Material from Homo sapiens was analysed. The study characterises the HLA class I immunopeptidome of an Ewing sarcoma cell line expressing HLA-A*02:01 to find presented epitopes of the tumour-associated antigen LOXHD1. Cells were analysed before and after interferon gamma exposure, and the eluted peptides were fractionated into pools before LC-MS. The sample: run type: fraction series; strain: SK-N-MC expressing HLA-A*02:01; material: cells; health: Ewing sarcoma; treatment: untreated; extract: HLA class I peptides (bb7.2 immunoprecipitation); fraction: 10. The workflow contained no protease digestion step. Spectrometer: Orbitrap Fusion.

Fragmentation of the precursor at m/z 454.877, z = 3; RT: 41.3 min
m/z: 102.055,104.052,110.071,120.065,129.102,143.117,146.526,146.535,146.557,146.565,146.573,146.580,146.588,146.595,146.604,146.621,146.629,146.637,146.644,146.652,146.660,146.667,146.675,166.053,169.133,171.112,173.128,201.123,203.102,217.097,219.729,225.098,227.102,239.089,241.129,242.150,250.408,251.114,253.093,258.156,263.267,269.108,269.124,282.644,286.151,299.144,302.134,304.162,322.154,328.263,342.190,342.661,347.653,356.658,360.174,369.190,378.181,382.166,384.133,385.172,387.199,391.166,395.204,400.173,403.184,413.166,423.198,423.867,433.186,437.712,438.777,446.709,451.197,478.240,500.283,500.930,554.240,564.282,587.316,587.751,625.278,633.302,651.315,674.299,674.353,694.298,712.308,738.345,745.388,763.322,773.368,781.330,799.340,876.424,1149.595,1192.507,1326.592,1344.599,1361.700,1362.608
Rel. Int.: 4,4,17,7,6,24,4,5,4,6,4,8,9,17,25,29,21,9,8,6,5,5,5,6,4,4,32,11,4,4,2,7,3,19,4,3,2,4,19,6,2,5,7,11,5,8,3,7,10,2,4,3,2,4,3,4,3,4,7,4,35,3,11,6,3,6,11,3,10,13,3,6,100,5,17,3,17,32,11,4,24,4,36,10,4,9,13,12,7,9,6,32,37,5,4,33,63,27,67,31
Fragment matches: 166.053 = y1+ +M(+15.99), 322.154 = y2+ +R, 451.197 = y3+ +E, 564.282 = y4+ +I, 282.644 = y4++, 651.315 = y5+ +S, 738.345 = y6+ +S, 1192.507 = y10+, 171.112 = b2+ +GL, 423.198 = b4+ +DH, 554.240 = b5+ +M, 625.278 = b6+ +A, 712.308 = b7+ +S, 356.658 = b7++, 799.340 = b8+ +S, 400.173 = b8++, 258.156 = y2-CH4SO+, 387.199 = y3-CH4SO+, 433.186 = y3-H2O+, 217.097 = y3-H2O++, 500.283 = y4-CH4SO+, 587.316 = y5-CH4SO+, 633.302 = y5-H2O+, 745.388 = y7-CH4SO+, 876.424 = y8-CH4SO+, 587.751 = y10-H2O++, 694.298 = b7-H2O+, 347.653 = b7-H2O++, 781.330 = b8-H2O+, 391.166 = b8-H2O++, 143.117 = a2+, 395.204 = a4+, 1362.608 = p+, 384.133 = internal DHM, 102.055 = immonium E, 104.052 = immonium M, 110.071 = immonium H
Top hit: GLDHMASSIERM(+15.99) [99%]
Elemental formula: C54H91N17O20S2
Explained intensity: 50%
Protein match: Heterogeneous nuclear ribonucleoprotein M (HNRNPM, P52272)
Neutral mass: 1361.609 Da
Order taken from the database: G1-L2, D3-H4